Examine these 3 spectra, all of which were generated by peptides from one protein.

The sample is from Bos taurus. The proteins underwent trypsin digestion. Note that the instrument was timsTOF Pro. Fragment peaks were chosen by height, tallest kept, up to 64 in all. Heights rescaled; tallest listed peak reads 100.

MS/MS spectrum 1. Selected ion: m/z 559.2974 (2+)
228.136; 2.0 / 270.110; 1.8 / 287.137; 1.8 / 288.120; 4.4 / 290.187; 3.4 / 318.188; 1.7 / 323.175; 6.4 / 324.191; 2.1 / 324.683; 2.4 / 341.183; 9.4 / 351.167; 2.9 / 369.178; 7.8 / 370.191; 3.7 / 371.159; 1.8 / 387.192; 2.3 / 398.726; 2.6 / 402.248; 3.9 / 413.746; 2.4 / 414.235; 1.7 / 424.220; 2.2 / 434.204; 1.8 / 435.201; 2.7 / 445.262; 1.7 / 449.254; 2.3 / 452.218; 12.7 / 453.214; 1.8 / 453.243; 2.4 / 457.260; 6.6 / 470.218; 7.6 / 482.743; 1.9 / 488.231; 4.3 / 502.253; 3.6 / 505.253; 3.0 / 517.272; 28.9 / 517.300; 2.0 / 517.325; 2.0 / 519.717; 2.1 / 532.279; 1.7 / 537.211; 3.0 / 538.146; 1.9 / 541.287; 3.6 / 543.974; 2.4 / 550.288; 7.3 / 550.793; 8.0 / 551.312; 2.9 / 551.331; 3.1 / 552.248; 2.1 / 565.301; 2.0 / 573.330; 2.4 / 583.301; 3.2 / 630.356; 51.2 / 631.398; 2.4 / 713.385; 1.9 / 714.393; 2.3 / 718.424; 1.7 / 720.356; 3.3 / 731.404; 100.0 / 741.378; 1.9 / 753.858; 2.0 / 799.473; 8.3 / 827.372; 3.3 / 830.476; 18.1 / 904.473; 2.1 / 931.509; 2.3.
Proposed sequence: EGTVTLDQVR 0.99
Assigned peaks: 731.404 [y6] | 630.356 [y5] | 517.272 [y4] | 830.476 [y7] | 550.793 [precursor-NH3²⁺] | 369.178 [b4-H2O] | 470.218 [b5-H2O] | 550.288 [precursor-H2O²⁺] | 457.260 [y8-H2O²⁺] | 288.120 [b3] | 488.231 [b5] | 402.248 [y3] | 827.372 [b8-NH3] | 583.301 [b6-H2O] | 931.509 [y8] | 387.192 [b4] | 228.136 [int(QV)] | 713.385 [y6-H2O] | 270.110 [b3-H2O]

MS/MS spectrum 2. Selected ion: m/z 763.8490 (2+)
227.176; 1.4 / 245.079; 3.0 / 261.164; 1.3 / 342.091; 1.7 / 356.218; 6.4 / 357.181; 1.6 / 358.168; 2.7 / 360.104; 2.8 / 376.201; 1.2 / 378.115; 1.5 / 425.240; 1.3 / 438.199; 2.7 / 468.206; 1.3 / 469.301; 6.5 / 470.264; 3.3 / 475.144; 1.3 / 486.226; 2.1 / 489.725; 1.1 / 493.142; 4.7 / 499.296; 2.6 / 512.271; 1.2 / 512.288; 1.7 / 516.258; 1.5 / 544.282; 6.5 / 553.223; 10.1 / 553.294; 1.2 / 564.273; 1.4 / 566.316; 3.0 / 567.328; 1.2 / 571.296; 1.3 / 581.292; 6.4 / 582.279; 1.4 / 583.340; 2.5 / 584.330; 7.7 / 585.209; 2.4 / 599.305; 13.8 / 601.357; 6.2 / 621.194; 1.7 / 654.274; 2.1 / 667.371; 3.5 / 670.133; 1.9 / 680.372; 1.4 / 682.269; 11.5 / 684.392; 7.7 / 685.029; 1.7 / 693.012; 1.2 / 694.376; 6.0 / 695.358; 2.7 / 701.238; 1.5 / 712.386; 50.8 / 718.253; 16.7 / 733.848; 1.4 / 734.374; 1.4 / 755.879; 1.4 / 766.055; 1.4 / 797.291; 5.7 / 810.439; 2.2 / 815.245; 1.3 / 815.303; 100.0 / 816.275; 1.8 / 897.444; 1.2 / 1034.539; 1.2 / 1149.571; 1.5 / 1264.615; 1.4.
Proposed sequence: LLELDQPPQDDED 0.99
Assigned peaks: 815.303 [y7] | 712.386 [b6] | 718.253 [y6] | 682.269 [int(PPQDDE)] | 553.223 [int(PPQDD)] | 684.392 [a6] | 584.330 [b5] | 469.301 [b4] | 356.218 [b3] | 694.376 [b6-H2O] | 797.291 [y7-H2O] | 493.142 [y4] | 245.079 [y2-H2O] | 566.316 [b5-H2O] | 360.104 [y3-H2O] | 438.199 [int(DQPP)] | 695.358 [b6-NH3] | 621.194 [y5] | 1149.571 [b10] | 378.115 [y3] | 227.176 [b2] | 1264.615 [b11] | 1034.539 [b9]

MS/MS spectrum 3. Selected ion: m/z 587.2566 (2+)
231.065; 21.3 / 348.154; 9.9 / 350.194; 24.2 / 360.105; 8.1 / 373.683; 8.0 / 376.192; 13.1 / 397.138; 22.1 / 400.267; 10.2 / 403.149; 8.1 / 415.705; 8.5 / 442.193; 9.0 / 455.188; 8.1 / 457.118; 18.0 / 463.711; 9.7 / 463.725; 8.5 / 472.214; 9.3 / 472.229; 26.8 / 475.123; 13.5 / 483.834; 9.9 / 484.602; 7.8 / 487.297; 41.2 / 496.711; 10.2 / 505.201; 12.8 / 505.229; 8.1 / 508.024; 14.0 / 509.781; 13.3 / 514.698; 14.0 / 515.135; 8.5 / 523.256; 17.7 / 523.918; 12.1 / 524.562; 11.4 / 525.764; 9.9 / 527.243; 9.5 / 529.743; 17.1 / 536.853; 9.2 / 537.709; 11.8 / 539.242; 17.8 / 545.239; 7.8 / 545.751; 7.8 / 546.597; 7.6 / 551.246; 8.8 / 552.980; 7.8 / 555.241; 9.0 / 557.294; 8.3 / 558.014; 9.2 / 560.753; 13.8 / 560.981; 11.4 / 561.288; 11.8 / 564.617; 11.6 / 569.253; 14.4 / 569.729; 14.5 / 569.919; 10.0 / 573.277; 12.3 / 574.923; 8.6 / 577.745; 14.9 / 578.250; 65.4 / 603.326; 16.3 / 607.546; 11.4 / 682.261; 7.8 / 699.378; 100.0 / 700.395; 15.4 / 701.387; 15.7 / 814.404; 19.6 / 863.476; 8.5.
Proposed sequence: DDEDPDSPKR 0.99
Assigned peaks: 699.378 [y6] | 578.250 [precursor-H2O²⁺] | 487.297 [y4] | 472.229 [y8²⁺] | 350.194 [y6²⁺] | 231.065 [b2] | 814.404 [y7] | 457.118 [b4-H2O] | 529.743 [y9²⁺] | 475.123 [b4] | 400.267 [y3] | 463.711 [y8-NH3²⁺] | 360.105 [b3]

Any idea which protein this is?
Cathelicidin-1 (CATHL1, P22226).

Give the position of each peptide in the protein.
LLELDQPPQDDED (57-69), DDEDPDSPKR (66-75), EGTVTLDQVR (108-117).

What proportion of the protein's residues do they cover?
Coverage = 29/155 residues = 19%.